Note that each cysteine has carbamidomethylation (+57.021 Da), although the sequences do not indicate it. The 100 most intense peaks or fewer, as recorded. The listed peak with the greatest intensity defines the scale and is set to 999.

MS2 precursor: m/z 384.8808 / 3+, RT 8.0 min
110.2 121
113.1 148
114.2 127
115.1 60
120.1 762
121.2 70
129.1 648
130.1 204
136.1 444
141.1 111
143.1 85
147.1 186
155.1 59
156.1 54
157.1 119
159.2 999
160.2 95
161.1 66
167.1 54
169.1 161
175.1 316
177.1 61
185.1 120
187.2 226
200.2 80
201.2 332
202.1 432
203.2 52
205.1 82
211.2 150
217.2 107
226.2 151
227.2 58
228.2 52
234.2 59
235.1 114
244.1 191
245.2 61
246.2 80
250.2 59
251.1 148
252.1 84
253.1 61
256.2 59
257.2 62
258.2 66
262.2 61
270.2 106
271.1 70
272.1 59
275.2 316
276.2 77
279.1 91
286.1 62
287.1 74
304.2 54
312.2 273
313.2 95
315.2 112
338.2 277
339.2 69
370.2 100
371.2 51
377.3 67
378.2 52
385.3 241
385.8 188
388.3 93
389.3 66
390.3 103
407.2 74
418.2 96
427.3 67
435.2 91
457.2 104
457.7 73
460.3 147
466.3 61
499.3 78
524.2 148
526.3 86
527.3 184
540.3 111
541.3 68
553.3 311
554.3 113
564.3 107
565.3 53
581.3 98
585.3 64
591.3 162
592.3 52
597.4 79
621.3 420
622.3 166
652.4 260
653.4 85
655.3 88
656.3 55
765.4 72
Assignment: SVSNIVYDKK
Conf.: high, 99%
Monoisotopic mass: 1151.6186 Da; Mass error: +1.7 ppm; Matched intensity: 31%; Backbone bonds with an ion: 7 of 9; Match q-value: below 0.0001; Residues the ladder does not order: S1-V2, S3-N4
Ions assigned:
- y1-H2O+, 129.1
- imm(Y), 136.1
- y1+, 147.1
- a2+, 159.2
- b2-H2O+, 169.1
- b2+, 187.2
- b5++, 251.1
- y2-H2O+, 257.2
- y2-NH3+, 258.2
- y2+, 275.2
- b4-H2O+, 370.2
- b4+, 388.3
- y3+, 390.3
- y4+, 553.3
- y4+ isotope, 554.3
- y5+, 652.4
- y5+ isotope, 653.4
- y6+, 765.4

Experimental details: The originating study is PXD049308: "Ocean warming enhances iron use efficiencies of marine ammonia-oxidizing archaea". Sample: Nitrosopumilus maritimus SCM1. Conditions of this sample: strain: SCM1; material: whole cells; medium: trace metal clean medium with 1 mM ammonia. The protein sample was treated with trypsin for digestion. Instrument for these spectra: Orbitrap Fusion. Fragment m/z values are accurate only to about 0.5.